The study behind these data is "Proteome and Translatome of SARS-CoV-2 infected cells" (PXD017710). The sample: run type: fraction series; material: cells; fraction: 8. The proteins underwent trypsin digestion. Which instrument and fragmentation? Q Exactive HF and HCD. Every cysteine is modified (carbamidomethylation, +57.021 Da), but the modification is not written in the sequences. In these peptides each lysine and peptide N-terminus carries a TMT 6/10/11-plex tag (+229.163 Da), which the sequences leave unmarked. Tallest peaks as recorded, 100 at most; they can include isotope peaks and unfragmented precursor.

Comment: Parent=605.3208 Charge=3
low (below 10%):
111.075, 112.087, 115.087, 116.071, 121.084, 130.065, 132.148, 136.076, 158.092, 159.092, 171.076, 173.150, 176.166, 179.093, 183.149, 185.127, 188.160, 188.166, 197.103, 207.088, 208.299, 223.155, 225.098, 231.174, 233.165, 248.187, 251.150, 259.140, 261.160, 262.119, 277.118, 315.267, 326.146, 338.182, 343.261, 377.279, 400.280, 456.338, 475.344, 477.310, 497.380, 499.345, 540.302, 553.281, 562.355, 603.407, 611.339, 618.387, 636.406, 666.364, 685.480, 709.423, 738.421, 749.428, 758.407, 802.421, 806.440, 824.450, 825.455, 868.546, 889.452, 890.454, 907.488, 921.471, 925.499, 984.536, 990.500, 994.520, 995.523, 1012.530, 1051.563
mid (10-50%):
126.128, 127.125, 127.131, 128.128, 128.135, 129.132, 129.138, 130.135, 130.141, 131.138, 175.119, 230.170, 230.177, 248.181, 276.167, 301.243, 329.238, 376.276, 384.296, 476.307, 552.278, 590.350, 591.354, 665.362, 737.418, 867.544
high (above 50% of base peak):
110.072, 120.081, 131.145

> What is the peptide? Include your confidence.
1) VFNFSTSHIFETR	secure, 99%

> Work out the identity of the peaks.
immonium H 110.072
immonium H iso1 111.075
immonium R-NH3 112.087
immonium F 120.081
immonium F iso1 121.084
tag reporter 126.128
tag reporter 127.125
tag reporter 127.131
tag reporter 128.128
tag reporter 128.135
tag reporter 129.132
tag reporter 129.138
tag reporter 130.135
tag reporter 130.141
tag reporter 131.138
tag reporter 131.145
tag reporter iso1 132.148
y(1)-NH3 158.092
y(1) 175.119
int(SH-CO) 197.103
int(SH-H2O) 207.088
int(HI-CO) 223.155
int(SH) 225.098
cleaved tag 230.170
cleaved tag iso1 231.174
int(IF-CO) 233.165
int(HI) 251.150
y(2)-NH3 259.140
int(IF) 261.160
int(FN) 262.119
y(2) 276.167
int(FE) 277.118
a(1) 301.243
int(TSH) 326.146
b(1) 329.238
int(SHI) 338.182
b(2) 476.307
b(2) iso1 477.310
y(4) 552.278
y(4) iso1 553.281
a(3) 562.355
b(3) 590.350
b(3) iso1 591.354
y(5) 665.362
y(5) iso1 666.364
a(4) 709.423
b(4) 737.418
b(4) iso1 738.421
y(6) 802.421
b(5)-H2O 806.440
b(5) 824.450
b(5) iso1 825.455
y(7) 889.452
y(7) iso1 890.454
b(6)-H2O 907.488
b(6) 925.499
a(7) 984.536
y(8) 990.500
b(7)-H2O 994.520
b(7)-H2O iso1 995.523
b(7) 1012.530